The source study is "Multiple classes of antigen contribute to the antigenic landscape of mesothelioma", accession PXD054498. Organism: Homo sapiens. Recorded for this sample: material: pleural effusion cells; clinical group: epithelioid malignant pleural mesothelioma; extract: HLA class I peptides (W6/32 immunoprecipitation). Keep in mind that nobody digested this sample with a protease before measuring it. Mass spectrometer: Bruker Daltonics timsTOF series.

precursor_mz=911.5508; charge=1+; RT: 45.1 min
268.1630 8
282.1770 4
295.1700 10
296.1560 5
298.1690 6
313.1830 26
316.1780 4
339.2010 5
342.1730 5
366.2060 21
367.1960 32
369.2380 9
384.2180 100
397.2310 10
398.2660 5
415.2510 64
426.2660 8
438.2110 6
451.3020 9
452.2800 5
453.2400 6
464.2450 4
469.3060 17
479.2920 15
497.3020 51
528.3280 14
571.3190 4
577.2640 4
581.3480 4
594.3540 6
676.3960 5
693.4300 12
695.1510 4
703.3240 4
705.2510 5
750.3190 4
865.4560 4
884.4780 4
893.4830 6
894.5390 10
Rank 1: QAIAIPVTV
Posterior probability: 99%
PTMs: none
Calculated monoisotopic mass: 910.5488 Da
Precursor mass error: -5.8 ppm
Backbone bonds with an ion: 5 of 8
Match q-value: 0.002
Taxon: Homo sapiens
Stretches of unproven order: Q1-I3, T8-V9
Annotated peaks:
ion	m/z
y4	415.25
y5	528.33
b3	313.18
b4	384.22
b5	497.30
b6	594.35
b7	693.43
y6-H2O	581.35
b4-H2O	366.21
b4-NH3	367.20
b5-H2O	479.29
b7-NH3	676.40
a5	469.31
internal-AIP	282.18
internal-PVT	298.17